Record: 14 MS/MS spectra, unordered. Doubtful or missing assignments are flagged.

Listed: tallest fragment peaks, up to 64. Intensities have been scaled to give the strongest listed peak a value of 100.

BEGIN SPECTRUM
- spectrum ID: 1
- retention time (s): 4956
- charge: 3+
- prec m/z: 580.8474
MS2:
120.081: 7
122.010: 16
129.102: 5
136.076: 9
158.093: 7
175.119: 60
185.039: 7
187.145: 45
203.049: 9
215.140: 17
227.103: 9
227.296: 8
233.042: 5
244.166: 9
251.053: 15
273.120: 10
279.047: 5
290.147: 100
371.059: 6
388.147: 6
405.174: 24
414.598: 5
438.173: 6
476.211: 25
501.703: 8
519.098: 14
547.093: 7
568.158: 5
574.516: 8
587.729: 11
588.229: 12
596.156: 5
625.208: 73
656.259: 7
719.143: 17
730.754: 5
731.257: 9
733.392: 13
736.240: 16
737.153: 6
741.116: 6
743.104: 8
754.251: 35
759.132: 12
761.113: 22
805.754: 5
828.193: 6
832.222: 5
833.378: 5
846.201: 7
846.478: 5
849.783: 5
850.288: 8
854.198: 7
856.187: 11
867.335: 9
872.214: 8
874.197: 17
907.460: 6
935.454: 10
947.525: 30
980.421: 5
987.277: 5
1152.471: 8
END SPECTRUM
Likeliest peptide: EC[+45.9877]C[+45.9877]HGDLLEC[+45.9877]ADDR plus an aluminium ion in place of three protons (+23.958 Da), site not determined
ID confidence: fairly confident
Fragment ions:
y1+	175.119
y2+	290.147
y3+	405.174
y4+	476.211
y5+	625.208
y6+	754.251
y7+	867.335
y8+	980.421
y10+	1152.471
b6+	761.113
b7+	874.197
b8+	987.277
y1-NH3+	158.093
y2-NH3+	273.120
y3-NH3+	388.147
y6-H2O+	736.240
b6-H2O+	743.104
b7-H2O+	856.187
a7+	846.201
int. EC[+45.9877]-CO	251.053
int. EC[+45.9877]	279.047

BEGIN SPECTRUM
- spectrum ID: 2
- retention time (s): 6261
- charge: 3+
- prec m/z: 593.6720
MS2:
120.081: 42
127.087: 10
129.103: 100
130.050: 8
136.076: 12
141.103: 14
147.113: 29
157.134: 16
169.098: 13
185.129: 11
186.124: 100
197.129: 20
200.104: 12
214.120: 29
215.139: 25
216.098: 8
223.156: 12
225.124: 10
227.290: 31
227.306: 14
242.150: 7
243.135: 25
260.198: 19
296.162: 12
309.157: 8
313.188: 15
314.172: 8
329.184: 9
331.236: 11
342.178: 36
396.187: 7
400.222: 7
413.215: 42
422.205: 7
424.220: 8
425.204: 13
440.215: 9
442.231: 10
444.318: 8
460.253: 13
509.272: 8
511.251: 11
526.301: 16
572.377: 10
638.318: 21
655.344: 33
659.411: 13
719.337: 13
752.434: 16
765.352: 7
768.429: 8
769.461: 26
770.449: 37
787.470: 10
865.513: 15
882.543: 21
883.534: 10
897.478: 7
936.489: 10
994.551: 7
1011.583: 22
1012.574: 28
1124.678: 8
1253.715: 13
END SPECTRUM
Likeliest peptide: unidentified

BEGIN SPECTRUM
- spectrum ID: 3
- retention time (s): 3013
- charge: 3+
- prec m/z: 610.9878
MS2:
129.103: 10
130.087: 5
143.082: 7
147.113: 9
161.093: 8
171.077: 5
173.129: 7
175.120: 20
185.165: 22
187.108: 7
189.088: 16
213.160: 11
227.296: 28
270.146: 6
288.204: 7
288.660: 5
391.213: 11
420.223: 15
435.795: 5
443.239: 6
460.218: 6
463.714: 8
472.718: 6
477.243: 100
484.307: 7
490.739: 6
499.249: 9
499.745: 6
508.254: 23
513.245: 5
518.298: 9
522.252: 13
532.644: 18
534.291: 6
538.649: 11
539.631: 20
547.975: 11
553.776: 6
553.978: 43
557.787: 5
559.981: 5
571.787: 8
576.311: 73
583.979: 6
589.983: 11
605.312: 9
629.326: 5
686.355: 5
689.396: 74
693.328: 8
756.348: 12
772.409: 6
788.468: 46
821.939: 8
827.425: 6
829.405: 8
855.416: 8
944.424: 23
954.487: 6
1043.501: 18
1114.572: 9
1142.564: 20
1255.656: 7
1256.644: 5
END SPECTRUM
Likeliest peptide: MDK[+28.0313]SSVH[+15.9949]DVVLVGGSTR
ID confidence: doubtful
Runners-up: M[+15.9949]DK[+28.0313]SSVHDVVLVGGSTR (doubtful)
Positional isomers that this scan does not fully resolve.
Fragment ions under the best match:
y1+	175.120
y4+	420.223
y5+	477.243
y6+	576.311
y6++	288.660
y7+	689.396
y8+	788.468
b7+	829.405
b8+	944.424
b8++	472.718
b9+	1043.501
b9++	522.252
b10+	1142.564
b10++	571.787
b11+	1255.656
y5-NH3+	460.218
b8-H2O++	463.714
b9-H2O++	513.245
a10+	1114.572
parent-NH3+++	605.312
int. ST-CO	161.093
int. ST-H2O	171.077
int. VL-CO	185.165
int. SV	187.108
int. ST	189.088
int. VL	213.160

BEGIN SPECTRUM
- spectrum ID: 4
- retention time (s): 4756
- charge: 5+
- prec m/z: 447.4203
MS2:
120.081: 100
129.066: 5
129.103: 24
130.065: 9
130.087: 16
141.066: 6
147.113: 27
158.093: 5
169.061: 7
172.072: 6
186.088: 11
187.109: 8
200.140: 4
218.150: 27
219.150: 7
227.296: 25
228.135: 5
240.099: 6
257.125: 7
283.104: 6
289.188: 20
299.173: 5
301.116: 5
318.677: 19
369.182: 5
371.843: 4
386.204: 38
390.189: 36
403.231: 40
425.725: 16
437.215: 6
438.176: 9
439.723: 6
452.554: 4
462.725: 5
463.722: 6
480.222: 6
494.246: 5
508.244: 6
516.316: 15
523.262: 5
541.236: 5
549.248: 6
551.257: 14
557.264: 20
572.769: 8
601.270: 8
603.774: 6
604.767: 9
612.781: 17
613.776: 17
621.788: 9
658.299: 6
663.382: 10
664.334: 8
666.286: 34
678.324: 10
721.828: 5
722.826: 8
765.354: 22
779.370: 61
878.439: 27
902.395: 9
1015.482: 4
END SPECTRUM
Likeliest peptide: LGEHNIDVLEGNEQFINAAK with a sodium ion in place of a proton (+21.982 Da); the site is not settled
ID confidence: fairly confident
Fragment ions:
y1+	147.113
y2+	218.150
y3+	289.188
y4+	403.231
y5+	516.316
y6+	663.382
y10++	557.264
y11++	621.788
b4+	437.215
b5+	551.257
b7+	779.370
b7++	390.189
b8+	878.439
b8++	439.723
b13++	721.828
y1-H2O+	129.103
y1-NH3+	130.087
y2-H2O+	200.140
y4-NH3+	386.204
y11-H2O++	612.781
a5+	523.262
int. NA-CO	158.093
int. GN	172.072
int. NA	186.088
int. NI	228.135
int. NAA	257.125
int. EGN-H2O	283.104
int. INA	299.173
int. EGN	301.116
int. GEHN	438.176
int. HNID	480.222
imm. F	120.081

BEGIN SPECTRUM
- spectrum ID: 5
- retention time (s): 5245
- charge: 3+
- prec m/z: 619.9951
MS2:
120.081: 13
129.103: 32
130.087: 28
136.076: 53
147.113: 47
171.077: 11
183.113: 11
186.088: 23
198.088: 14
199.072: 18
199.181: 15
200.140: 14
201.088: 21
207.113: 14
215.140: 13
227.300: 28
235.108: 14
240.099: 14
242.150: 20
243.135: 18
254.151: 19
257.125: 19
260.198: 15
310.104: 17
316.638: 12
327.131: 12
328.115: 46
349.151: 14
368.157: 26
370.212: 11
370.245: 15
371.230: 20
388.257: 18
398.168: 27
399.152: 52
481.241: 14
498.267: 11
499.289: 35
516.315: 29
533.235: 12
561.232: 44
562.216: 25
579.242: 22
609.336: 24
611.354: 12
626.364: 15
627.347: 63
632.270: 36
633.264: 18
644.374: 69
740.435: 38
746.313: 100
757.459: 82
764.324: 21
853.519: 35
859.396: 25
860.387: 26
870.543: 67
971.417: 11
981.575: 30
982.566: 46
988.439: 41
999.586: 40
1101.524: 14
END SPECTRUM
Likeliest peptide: not identified

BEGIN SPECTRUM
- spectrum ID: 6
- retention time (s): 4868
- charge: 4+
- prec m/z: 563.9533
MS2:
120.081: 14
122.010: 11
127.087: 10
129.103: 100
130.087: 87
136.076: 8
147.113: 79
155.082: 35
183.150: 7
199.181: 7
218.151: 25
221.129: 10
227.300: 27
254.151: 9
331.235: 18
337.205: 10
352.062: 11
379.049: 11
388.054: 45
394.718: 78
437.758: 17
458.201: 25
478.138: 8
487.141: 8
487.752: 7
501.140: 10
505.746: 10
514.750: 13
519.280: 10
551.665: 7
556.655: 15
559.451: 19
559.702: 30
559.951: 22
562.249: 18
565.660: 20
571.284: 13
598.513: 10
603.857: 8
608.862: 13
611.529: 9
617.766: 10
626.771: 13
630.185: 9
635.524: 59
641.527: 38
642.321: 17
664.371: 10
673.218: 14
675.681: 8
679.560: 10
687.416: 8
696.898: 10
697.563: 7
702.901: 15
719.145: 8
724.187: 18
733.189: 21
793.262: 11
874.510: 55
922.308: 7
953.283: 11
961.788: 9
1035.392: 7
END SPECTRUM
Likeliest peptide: EC[+45.9877]C[+45.9877]HGDLLEC[+45.9877]ADDRADLAK + a calcium ion in place of two protons (+37.947 Da) (site open)
ID confidence: fairly confident
Fragment ions:
y1+	147.113
y2+	218.151
y3+	331.235
y6++	337.205
y7++	394.718
y9++	487.752
y10++	562.249
y11++	626.771
b6++	388.054
b8++	501.140
b9++	565.660
b11++	675.681
b12++	733.189
b16++	961.788
b16+++	641.527
b18+++	702.901
y1-H2O+	129.103
y1-NH3+	130.087
y11-H2O++	617.766
b6-H2O++	379.049
b9-H2O++	556.655
b12-H2O++	724.187
b16-NH3++	953.283
parent-H2O++++	559.451
parent-NH3++++	559.702
int. ADDR	458.201
parent-NH3++++ isotope	559.951

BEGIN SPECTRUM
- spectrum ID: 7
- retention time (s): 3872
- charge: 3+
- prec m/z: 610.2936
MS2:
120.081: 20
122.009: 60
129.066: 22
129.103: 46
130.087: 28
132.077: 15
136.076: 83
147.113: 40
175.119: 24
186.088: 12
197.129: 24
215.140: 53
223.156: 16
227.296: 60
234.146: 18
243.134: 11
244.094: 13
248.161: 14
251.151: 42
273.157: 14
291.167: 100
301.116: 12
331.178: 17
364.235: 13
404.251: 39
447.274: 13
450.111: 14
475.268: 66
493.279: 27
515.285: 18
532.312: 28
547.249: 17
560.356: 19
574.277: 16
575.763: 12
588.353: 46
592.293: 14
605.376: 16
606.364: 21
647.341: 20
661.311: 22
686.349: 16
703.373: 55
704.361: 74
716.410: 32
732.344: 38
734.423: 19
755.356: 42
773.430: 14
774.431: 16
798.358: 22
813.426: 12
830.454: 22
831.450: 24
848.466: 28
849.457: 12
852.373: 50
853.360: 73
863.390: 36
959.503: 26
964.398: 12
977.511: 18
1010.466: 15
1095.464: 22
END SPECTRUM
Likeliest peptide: EILHIQGGQC[+45.9877]GN[+0.9840]QIGSK
ID confidence: tentative
Runners-up: EILHIQGGQ[+0.9840]C[+45.9877]GNQIGSK (tentative)
Positional isomers that this scan does not fully resolve.
Fragment ions under the best match:
y1+	147.113
y2+	234.146
y3+	291.167
y4+	404.251
y5+	532.312
y6+	647.341
y7+	704.361
y8+	853.360
y11+	1095.464
b2+	243.134
b4+	493.279
b5+	606.364
b6+	734.423
b8+	848.466
y1-H2O+	129.103
y1-NH3+	130.087
y3-H2O+	273.157
y5-NH3+	515.285
y7-H2O+	686.349
y9-NH3+	964.398
b4-H2O+	475.268
b5-H2O+	588.353
b6-H2O+	716.410
b7-H2O+	773.430
b8-H2O+	830.454
b9-NH3+	959.503
a2+	215.140
int. QG	186.088
int. LH-CO	223.156
int. N[+0.9840]Q	244.094
int. LH	251.151
int. GN[+0.9840]Q	301.116
int. ILH	364.235
int. QC[+45.9877]GN[+0.9840]	450.111

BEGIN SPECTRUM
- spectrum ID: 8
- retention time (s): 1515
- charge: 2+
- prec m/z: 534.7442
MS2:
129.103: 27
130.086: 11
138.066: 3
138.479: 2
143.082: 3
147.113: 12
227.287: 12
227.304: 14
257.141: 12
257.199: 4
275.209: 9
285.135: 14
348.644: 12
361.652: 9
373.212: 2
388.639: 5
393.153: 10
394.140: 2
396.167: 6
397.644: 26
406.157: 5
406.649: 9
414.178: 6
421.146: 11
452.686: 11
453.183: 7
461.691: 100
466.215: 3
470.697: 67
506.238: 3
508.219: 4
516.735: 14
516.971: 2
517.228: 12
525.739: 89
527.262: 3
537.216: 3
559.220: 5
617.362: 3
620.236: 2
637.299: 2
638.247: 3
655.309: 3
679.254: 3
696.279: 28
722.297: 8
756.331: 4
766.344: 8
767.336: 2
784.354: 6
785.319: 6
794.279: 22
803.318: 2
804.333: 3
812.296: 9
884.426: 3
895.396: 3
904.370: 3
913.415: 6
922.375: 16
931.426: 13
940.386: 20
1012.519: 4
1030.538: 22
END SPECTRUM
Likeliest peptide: HFEIGGDKK with a calcium ion in place of two protons (+37.947 Da); the site is not settled
ID confidence: fairly confident
Fragment ions:
y1+	147.113
y2+	275.209
y6+	655.309
y7+	784.354
y8+	931.426
y8++	466.215
b2+	285.135
b3+	414.178
b4+	527.262
b7+	794.279
b7++	397.644
b8+	922.375
b8++	461.691
y1-H2O+	129.103
y1-NH3+	130.086
y2-H2O+	257.199
y6-H2O+	637.299
y7-H2O+	766.344
y8-H2O+	913.415
b3-H2O+	396.167
b7-H2O++	388.639
b8-H2O+	904.370
b8-H2O++	452.686
b8-NH3++	453.183
a2+	257.141
parent-H2O++	525.739

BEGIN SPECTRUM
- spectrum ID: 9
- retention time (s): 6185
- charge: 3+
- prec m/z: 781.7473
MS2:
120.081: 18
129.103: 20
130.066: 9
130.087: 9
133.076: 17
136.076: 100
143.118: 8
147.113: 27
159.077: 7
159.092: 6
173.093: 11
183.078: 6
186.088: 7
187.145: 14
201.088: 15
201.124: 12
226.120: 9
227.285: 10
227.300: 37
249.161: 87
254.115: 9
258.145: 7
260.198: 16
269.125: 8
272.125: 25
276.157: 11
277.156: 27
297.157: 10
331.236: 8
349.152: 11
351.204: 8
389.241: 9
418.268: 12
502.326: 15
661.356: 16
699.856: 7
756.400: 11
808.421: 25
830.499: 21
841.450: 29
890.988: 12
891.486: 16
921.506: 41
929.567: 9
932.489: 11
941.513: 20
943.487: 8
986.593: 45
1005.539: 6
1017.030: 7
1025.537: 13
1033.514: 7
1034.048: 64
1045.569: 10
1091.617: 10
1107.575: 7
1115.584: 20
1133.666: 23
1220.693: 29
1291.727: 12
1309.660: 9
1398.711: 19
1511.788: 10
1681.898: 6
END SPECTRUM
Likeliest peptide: unassigned

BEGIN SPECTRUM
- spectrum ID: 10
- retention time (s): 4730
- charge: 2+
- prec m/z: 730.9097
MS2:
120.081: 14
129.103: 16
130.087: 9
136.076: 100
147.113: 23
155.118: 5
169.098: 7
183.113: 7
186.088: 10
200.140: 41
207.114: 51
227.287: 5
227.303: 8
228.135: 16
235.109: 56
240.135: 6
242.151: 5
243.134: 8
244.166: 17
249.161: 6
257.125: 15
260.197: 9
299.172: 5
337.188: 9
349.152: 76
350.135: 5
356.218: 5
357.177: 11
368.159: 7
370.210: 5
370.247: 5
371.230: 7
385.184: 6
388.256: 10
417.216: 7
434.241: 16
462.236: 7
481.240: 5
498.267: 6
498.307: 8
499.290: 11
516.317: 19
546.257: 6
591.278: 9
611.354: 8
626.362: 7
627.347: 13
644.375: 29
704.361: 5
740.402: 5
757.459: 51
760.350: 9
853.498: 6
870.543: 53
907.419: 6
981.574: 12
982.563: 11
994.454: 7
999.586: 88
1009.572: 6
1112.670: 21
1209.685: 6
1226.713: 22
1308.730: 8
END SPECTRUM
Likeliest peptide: YANIELLQQQIK
ID confidence: confident
PTMs: none | Precursor error: +0.9 ppm | Intensity explained: 83% | Specificity: one end was not made by the enzyme
Fragment ions:
y1+	147.113
y2+	260.197
y3+	388.256
y4+	516.317
y5+	644.375
y6+	757.459
y7+	870.543
y8+	999.586
y9+	1112.670
y10+	1226.713
b2+	235.109
b3+	349.152
b4+	462.236
b5+	591.278
b6+	704.361
y1-H2O+	129.103
y1-NH3+	130.087
y3-H2O+	370.247
y3-NH3+	371.230
y4-H2O+	498.307
y4-NH3+	499.290
y5-NH3+	627.347
y8-H2O+	981.574
y8-NH3+	982.563
y10-NH3+	1209.685
a2+	207.114
a4+	434.241
int. AN	186.088
int. NI-CO	200.140
int. NI	228.135
int. LQ	242.151
int. IE	243.134
int. QQ	257.125
int. ANI	299.172
int. IEL	356.218
int. NIE	357.177
int. LQQ	370.210
int. QQQ	385.184
int. LQQQ	498.267
imm. Y	136.076

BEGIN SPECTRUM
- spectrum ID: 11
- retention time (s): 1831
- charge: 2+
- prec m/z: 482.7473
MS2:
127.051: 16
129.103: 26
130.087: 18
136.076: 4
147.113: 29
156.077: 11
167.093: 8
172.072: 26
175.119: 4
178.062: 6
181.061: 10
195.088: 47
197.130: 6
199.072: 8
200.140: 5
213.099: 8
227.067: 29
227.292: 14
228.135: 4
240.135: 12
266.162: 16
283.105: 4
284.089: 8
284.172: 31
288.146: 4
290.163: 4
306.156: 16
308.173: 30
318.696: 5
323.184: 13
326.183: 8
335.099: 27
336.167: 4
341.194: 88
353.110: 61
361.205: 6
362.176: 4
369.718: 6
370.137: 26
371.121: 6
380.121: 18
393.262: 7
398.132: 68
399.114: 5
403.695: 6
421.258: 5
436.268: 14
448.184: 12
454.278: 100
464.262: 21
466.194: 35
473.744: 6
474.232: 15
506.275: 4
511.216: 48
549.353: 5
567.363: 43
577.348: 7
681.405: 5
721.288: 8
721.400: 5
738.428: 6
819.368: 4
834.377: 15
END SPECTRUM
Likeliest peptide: [-18.0106]-EDGNILGHK
ID confidence: leaning
Fragment ions:
y1+	147.113
y2+	284.172
y3+	341.194
y4+	454.278
y5+	567.363
y6+	681.405
y7+	738.428
y7++	369.718
b2+	227.067
b3+	284.089
b4+	398.132
b5+	511.216
y1-H2O+	129.103
y1-NH3+	130.087
y2-H2O+	266.162
y3-H2O+	323.184
y4-H2O+	436.268
y7-NH3+	721.400
y7-NH3++	361.205
b4-H2O+	380.121
a2+	199.072
a4+	370.137
parent-H2O++	473.744
parent-NH3++	474.232
int. GH-CO	167.093
int. GN	172.072
int. GH	195.088
int. NI-CO	200.140
int. NI	228.135
int. LGH	308.173
int. ILGH	421.258

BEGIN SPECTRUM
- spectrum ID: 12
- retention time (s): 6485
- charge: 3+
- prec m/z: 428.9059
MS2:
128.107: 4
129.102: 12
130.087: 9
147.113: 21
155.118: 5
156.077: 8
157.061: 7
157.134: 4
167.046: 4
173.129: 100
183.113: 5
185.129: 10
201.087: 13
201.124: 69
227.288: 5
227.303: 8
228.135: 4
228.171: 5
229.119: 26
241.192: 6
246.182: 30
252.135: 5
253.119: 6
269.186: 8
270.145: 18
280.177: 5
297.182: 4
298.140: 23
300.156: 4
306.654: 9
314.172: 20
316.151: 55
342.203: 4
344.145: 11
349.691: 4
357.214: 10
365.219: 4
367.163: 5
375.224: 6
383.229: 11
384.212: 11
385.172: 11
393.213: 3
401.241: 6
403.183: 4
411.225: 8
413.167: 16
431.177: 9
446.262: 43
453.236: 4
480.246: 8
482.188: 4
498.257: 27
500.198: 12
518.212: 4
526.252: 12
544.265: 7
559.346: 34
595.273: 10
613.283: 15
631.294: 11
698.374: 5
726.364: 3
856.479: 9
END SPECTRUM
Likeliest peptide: no peptide assigned

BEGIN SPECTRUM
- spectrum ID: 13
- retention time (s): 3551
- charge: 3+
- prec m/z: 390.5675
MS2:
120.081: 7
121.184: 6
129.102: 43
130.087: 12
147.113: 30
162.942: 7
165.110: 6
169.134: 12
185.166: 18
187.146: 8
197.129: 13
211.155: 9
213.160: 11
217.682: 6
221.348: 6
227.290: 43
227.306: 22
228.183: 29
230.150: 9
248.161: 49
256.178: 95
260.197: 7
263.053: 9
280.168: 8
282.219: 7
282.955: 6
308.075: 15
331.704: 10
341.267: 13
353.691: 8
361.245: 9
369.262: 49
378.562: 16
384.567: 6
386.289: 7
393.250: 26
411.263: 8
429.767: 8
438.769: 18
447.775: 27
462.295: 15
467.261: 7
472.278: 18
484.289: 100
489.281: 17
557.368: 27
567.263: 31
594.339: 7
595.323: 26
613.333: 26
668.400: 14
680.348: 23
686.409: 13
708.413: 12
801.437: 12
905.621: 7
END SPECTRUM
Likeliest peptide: RVLDE[-18.0106]LTLTK
ID confidence: leaning
Runners-up: RVLDELT[-18.0106]LTK (doubtful)
Positional isomers that this scan does not fully resolve.
Fragment ions under the best match:
y1+	147.113
y2+	248.161
y3+	361.245
y4+	462.295
y6+	686.409
y7+	801.437
b2+	256.178
b3+	369.262
b4+	484.289
b5+	595.323
b6+	708.413
y1-H2O+	129.102
y1-NH3+	130.087
y2-H2O+	230.150
y5-H2O+	557.368
y6-H2O+	668.400
b4-NH3+	467.261
a2+	228.183
a3+	341.267
parent-H2O+++	384.567
int. VL-CO	185.166
int. VL	213.160

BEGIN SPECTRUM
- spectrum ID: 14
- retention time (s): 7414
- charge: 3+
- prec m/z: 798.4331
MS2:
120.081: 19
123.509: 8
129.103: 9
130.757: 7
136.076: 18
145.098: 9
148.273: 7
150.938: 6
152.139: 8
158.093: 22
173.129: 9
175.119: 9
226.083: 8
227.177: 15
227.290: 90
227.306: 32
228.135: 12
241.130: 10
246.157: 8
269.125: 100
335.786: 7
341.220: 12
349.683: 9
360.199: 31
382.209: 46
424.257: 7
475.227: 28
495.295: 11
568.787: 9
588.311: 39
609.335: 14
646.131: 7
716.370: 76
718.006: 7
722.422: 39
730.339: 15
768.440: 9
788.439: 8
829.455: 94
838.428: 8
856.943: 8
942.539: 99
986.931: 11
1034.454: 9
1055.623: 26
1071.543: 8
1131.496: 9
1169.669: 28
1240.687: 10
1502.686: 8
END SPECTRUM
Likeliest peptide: [+26.0157]-NQILNLTTDNANILLQIDNAR
ID confidence: fairly confident
PTMs: an acetaldehyde adduct on the N-terminus | Precursor error: +2.7 ppm | Intensity explained: 66%
Fragment ions:
y1+	175.119
y2+	246.157
y3+	360.199
y4+	475.227
y5+	588.311
y6+	716.370
y7+	829.455
y8+	942.539
y9+	1055.623
y10+	1169.669
b2+	269.125
b3+	382.209
b4+	495.295
b5+	609.335
b6+	722.422
y1-NH3+	158.093
y6-H2O++	349.683
a2+	241.130
int. IL	227.177
int. LN	228.135
int. ILN	341.220

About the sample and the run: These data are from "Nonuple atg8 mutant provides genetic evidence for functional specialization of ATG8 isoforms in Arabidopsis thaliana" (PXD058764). Sample origin: Arabidopsis thaliana. Sample conditions: strain: Col-0; material: seedlings, 7-day-old; extract: streptavidin pull-down of biotinylated proteins, on-bead trypsin digest. Protease: trypsin. Mass spectrometer Orbitrap Exploris 480, fragmentation HCD.